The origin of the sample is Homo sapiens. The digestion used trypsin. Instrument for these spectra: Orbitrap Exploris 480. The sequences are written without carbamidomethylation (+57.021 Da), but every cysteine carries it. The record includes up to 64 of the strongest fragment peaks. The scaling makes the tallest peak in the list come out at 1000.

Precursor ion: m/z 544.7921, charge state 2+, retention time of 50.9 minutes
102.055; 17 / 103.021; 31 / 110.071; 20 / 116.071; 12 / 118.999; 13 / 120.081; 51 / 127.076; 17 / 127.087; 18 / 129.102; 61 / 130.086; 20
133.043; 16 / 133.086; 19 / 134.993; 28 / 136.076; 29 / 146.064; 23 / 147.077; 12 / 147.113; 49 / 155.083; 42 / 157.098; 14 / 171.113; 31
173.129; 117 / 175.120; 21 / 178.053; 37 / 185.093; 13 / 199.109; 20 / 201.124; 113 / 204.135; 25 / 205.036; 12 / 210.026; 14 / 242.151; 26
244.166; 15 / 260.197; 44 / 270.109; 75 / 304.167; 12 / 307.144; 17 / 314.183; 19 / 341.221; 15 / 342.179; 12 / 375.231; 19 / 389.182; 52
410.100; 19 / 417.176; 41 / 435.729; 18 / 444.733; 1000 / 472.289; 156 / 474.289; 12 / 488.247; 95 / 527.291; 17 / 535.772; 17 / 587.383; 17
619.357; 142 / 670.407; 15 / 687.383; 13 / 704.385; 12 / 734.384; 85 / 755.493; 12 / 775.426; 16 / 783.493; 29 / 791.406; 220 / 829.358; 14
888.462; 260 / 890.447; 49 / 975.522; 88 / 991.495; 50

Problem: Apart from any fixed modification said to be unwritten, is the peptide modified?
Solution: Modifications to report: none.

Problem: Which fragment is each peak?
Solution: [(175.120, "y1 +R"), (472.289, "y4 +PSL"), (619.357, "y5 +F"), (734.384, "y6 +D"), (791.406, "y7 +G"), (888.462, "y8 +P"), (444.733, "y8++"), (488.247, "y9++ +S"), (201.124, "b2 +IS"), (435.729, "y8-H2O++"), (173.129, "a2"), (127.087, "int PG-CO"), (155.083, "int PG"), (157.098, "int SP-CO"), (185.093, "int SP"), (270.109, "int PGD"), (417.176, "int PGDF"), (120.081, "imm(F)")]

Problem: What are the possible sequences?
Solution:
#1 ISPGDFPSLR (0.99)

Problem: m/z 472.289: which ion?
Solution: Identity of m/z 472.289: y4 - the last 4 residues (PSLR), charge 1+.

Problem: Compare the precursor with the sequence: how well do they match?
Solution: The calculated m/z comes out at 544.7904, for an error of +3.2 ppm.